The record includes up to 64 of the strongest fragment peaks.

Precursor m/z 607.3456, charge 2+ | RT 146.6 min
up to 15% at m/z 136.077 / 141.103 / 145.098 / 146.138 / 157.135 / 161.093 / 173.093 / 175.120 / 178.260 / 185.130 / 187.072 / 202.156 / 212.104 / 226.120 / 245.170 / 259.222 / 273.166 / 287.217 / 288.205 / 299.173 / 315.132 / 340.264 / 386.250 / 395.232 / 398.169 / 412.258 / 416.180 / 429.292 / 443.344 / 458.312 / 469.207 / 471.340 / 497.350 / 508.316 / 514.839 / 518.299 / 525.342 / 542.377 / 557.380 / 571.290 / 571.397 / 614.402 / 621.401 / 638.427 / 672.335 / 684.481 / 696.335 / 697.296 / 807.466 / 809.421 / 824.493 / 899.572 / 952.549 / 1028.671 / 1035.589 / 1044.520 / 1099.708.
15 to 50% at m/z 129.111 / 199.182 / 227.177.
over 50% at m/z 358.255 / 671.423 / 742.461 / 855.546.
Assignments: y2 = 161.09; a2 = 199.18; b2 = 227.18; b3 = 340.26; a5 = 497.35; b5-NH3 = 508.32; b5 = 525.34; b6-NH3 = 621.40; b6 = 638.43; b8-NH3 = 807.47; b8 = 824.49; b9 = 952.55; b10-H2O = 1035.59
Candidate sequences:
* LLLNALGEQTAA, probability 0.90
Calculated monoisotopic mass: 1212.6714 Da
Mass error: +4.3 ppm
Matched intensity: 13%
Source protein: Intracellular protease/amidase protein (RHE_CH02638, Q2K6X6)
Position in protein: 219-230
Protein's organism: Rhizobium etli
Observed mass: 1212.677 Da
Order not fixed by the main ion series: N4-A5, G7-E8
Likely co-fragmented peptide: HEPFDAPQSQIVALLR, charge 3, m/z 607.66; its peaks: y1 = 175.12; y2 = 288.21; y5 = 571.40; y6 = 684.48; b6 = 697.30; y8 = 899.57

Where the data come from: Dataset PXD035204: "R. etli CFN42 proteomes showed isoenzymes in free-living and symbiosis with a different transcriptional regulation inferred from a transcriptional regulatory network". Source species: Rhizobium etli CFN 42. Conditions of this sample: strain: CFN42; material: bacteroids from root nodules; setting: symbiosis with Phaseolus vulgaris; time: 18 days post-inoculation. The protease here was trypsin. Precursors were fragmented using HCD; instrument: LTQ.